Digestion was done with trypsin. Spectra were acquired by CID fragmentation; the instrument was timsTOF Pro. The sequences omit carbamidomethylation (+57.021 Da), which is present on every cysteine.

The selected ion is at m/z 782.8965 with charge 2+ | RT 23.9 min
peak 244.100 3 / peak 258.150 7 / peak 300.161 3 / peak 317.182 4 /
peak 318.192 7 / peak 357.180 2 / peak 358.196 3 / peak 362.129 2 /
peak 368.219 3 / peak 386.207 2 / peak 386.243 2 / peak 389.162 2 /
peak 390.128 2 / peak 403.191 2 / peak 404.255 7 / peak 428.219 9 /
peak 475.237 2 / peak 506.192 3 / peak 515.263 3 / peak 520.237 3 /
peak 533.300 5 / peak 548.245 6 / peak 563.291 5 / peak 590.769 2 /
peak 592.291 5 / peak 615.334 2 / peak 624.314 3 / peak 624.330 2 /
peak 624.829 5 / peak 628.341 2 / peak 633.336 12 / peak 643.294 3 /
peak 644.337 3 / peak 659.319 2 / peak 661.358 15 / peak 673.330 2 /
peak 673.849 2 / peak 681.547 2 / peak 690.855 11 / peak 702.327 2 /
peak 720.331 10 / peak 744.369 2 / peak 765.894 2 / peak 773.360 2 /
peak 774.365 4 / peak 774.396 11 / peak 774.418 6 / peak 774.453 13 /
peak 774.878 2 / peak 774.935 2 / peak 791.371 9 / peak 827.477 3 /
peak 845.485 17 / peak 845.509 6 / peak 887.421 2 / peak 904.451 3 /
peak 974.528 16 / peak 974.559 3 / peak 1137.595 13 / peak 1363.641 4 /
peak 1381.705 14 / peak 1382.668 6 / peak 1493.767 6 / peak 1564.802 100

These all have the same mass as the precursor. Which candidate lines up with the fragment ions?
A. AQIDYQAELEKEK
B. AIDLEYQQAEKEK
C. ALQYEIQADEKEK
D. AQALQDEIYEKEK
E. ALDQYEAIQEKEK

Candidate E: ALDQYEAIQEKEK.

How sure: confident, 99%
Matched peaks: 404.255 is y3; 533.300 is y4; 661.358 is y5; 774.453 is y6; 845.485 is y7; 974.528 is y8; 1137.595 is y9; 633.336 is y10^2; 1493.767 is y12; 300.161 is b3; 428.219 is b4; 720.331 is b6; 791.371 is b7; 904.451 is b8; 258.150 is y2-H2O; 386.243 is y3-H2O; 644.337 is y5-NH3; 827.477 is y7-H2O; 624.330 is y10-H2O^2; 1363.641 is y11-NH3; 702.327 is b6-H2O; 773.360 is b7-H2O; 887.421 is b8-NH3; 774.396 is prec-NH3^2; 1564.802 is prec; 357.180 is int(LDQ); 386.207 is int(QEK)